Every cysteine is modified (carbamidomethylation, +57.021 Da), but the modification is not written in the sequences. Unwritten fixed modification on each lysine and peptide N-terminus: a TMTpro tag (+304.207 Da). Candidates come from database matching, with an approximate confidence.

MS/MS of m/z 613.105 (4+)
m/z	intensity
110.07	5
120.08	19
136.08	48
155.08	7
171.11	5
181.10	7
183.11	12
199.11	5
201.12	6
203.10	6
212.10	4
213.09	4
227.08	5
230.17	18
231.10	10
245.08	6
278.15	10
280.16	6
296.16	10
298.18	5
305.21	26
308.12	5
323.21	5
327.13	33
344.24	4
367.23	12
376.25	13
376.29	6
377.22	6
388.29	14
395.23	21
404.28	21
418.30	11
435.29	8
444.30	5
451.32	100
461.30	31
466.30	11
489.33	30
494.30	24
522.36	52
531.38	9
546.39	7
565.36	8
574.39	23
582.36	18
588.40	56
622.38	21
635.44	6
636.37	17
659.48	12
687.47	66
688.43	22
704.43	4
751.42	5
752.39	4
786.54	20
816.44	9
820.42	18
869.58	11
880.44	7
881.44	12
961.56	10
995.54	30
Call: LLRPFFLLQNSSM(ox)MK
Assignment confidence: 95%
Molecular formula: C100[13C]14H187N23[15N]4O27S2; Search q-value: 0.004; Precursor neutral mass: 2448.391 Da
Explained peaks: F immonium at 120.08, whole tag at 305.21, b3^2 at 344.24, b1 at 418.30, y1 at 451.32, b5^2 at 466.30, b2 at 531.38, y2 at 582.36, a3 at 659.48, b3 at 687.47, y4 at 816.44

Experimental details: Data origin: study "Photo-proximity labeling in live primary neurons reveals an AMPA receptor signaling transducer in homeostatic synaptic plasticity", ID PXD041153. Source species: Rattus norvegicus. The sample: material: primary neurons. The digesting enzyme was trypsin. The mass spectrometer was Orbitrap Exploris 480. Processing: isotope clusters collapsed and converted to charge 1; other peaks left as measured.